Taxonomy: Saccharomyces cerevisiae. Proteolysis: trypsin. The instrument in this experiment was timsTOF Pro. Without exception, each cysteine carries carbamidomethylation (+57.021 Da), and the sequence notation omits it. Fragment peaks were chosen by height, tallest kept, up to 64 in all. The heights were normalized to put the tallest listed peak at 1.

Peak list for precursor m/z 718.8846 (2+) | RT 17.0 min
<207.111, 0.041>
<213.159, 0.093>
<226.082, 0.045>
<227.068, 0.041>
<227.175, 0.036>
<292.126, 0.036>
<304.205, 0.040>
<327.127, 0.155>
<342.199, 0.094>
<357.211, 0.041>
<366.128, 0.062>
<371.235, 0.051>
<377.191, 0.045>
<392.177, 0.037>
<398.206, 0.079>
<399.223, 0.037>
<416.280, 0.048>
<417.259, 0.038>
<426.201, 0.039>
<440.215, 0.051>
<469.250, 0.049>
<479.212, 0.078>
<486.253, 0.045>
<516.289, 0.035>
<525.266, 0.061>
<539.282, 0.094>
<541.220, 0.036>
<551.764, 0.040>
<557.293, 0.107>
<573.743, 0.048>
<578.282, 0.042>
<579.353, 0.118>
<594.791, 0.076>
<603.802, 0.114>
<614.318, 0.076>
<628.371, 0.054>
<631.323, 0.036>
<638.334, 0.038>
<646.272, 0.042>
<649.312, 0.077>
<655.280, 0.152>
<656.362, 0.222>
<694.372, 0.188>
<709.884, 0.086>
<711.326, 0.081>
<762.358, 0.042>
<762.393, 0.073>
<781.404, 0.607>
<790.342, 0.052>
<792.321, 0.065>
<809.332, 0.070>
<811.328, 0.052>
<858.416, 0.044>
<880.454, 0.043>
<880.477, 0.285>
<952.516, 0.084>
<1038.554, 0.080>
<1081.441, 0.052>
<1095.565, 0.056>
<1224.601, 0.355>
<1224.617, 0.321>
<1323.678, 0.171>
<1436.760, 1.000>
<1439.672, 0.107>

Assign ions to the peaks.
y4 (416.28) | y5 (579.35) | y6 (694.37) | y7 (781.40) | y8 (880.48) | y10 (1038.55) | y11 (1095.57) | y12 (1224.62) | y13 (1323.68) | b2 (213.16) | b3 (342.20) | b4 (399.22) | b5 (486.25) | b6 (557.29) | b7 (656.36) | b9 (858.42) | y12-18(2+) (603.80) | b6-18 (539.28) | p-18(2+) (709.88) | p (1436.76) | int SDY (366.13) | int DYL (392.18) | int SDYL (479.21)

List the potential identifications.
LVEGSAVSDYLVGK (near certain, 99%)

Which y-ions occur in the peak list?
y4, y5, y6, y7, y8, y10, y11, y12 and y13.

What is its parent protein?
Outer spore wall protein 7 (OSW7, P43611), residues 54 to 67.

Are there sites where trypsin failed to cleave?
It has none.